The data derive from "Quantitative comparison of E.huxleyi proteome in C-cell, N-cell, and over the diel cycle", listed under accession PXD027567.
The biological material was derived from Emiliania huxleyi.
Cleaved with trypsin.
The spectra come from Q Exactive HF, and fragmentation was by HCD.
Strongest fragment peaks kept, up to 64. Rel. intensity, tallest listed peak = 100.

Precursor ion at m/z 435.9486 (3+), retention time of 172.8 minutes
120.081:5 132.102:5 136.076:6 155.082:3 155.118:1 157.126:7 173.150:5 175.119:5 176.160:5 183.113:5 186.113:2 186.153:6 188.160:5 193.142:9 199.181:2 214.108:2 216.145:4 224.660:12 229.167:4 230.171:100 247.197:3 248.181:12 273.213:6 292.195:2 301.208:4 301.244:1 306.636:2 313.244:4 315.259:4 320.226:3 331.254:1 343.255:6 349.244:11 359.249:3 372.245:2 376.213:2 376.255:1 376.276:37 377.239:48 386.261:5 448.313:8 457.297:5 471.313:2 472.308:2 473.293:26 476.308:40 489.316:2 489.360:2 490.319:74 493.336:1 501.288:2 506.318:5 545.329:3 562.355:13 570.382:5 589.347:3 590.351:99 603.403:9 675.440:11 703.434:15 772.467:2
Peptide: (tmt)-FVNLLNK(tmt), almost certain
Mods: a TMT 6/10/11-plex tag on the N-terminus and a TMT 6/10/11-plex tag on K7
Elemental formula: C56[13C]8H106N12[15N]2O14
Calculated mass: 1304.8222 Da
Precursor mass error: +1.4 ppm
Matched intensity: 74%
Cleavages seen: 6 of 6
Order taken from the database: none
Peak annotations:
120.081 F immonium
230.171 tag ion
349.244 a1
359.249 y1-17
376.276 y1
377.239 b1
448.313 a2
472.308 y2-18
473.293 y2-17
476.308 b2
490.319 y2
562.355 a3
590.351 b3
603.403 y3
675.440 a4
703.434 b4